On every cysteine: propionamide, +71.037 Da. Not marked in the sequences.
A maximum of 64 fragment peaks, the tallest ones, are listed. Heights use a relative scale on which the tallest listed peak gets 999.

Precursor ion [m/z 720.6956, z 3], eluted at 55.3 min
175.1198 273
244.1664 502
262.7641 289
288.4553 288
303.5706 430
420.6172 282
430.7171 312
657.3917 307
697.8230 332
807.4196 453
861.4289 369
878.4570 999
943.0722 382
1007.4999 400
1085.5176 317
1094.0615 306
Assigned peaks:
mz,ion
244.1664,y2 +PK
807.4196,b7
878.4570,b8 +A
1007.4999,b9 +E
861.4289,b8-NH3
430.7171,b8-H2O²⁺
Proposed peptides:
* QPRPQEAAEFQAEFVSTPK (weak)
Precursor neutral mass: 2159.065 Da

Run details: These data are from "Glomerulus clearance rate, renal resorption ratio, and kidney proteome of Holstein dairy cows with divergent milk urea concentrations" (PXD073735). Biological source: Bos taurus. Conditions of this sample: strain: German Holstein; material: kidney cortex and medulla; medium: total mixed ration, 15% crude protein. Enzyme: trypsin. Recorded on Q Exactive HF.